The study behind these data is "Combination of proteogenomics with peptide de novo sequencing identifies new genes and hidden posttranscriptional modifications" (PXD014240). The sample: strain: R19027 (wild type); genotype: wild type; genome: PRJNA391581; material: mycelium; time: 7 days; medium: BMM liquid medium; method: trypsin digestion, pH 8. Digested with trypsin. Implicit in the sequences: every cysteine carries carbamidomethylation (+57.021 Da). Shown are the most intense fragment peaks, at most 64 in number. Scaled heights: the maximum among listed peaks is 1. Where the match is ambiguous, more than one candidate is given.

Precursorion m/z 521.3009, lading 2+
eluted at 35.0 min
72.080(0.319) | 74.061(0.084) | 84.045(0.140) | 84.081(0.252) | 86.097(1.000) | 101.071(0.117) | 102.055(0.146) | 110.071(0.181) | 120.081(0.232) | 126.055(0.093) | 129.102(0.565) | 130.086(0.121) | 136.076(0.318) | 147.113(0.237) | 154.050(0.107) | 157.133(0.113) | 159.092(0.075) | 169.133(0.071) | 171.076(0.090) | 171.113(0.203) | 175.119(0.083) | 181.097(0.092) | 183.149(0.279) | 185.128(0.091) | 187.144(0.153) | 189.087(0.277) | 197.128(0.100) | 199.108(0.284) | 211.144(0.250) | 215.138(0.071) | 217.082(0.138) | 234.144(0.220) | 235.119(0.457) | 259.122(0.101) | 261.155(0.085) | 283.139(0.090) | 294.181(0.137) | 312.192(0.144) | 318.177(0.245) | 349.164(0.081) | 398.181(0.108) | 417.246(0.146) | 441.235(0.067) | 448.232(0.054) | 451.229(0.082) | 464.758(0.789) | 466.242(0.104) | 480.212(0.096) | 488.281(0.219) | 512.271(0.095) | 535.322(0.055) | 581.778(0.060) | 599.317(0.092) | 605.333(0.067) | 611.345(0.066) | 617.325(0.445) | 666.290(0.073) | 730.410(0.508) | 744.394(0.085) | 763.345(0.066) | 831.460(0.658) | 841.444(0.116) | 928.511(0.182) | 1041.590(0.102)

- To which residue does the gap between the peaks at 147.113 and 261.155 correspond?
  gap=114.042; residue=asparagine (N); residue mass=114.043

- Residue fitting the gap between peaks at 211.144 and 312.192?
  A difference of 101.048 is observed; it matches threonine (T), residue mass 101.048.

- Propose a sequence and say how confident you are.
  LPTIEAVGNK, probability 99%

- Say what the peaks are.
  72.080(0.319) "immonium V" | 74.061(0.084) "immonium T" | 84.045(0.140) "immonium E-H2O" | 84.081(0.252) "immonium K-NH3" | 86.097(1.000) "immonium L/I" | 101.071(0.117) "?" | 102.055(0.146) "immonium E" | 110.071(0.181) "?" | 120.081(0.232) "?" | 126.055(0.093) "?" | 129.102(0.565) "y1-H2O" | 130.086(0.121) "y1-NH3" | 136.076(0.318) "?" | 147.113(0.237) "y1" | 154.050(0.107) "?" | 157.133(0.113) "?" | 159.092(0.075) "?" | 169.133(0.071) "?" | 171.076(0.090) "?" | 171.113(0.203) "AV internal" | 175.119(0.083) "?" | 181.097(0.092) "PT-H2O internal" | 183.149(0.279) "a2" | 185.128(0.091) "?" | 187.144(0.153) "TI-CO internal" | 189.087(0.277) "?" | 197.128(0.100) "TI-H2O internal" | 199.108(0.284) "PT internal" | 211.144(0.250) "b2" | 215.138(0.071) "TI internal" | 217.082(0.138) "?" | 234.144(0.220) "?" | 235.119(0.457) "?" | 259.122(0.101) "?" | 261.155(0.085) "y2" | 283.139(0.090) "?" | 294.181(0.137) "b3-H2O" | 312.192(0.144) "b3" | 318.177(0.245) "y3" | 349.164(0.081) "?" | 398.181(0.108) "?" | 417.246(0.146) "y4" | 441.235(0.067) "PTIE internal" | 448.232(0.054) "?" | 451.229(0.082) "?" | 464.758(0.789) "y9²⁺" | 466.242(0.104) "?" | 480.212(0.096) "?" | 488.281(0.219) "y5" | 512.271(0.095) "PTIEA internal" | 535.322(0.055) "?" | 581.778(0.060) "?" | 599.317(0.092) "y6-H2O" | 605.333(0.067) "?" | 611.345(0.066) "?" | 617.325(0.445) "y6" | 666.290(0.073) "?" | 730.410(0.508) "y7" | 744.394(0.085) "?" | 763.345(0.066) "?" | 831.460(0.658) "y8" | 841.444(0.116) "?" | 928.511(0.182) "y9" | 1041.590(0.102) "precursor"

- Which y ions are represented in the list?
  y1, y2, y3, y4, y5, y6, y7, y8 and y9.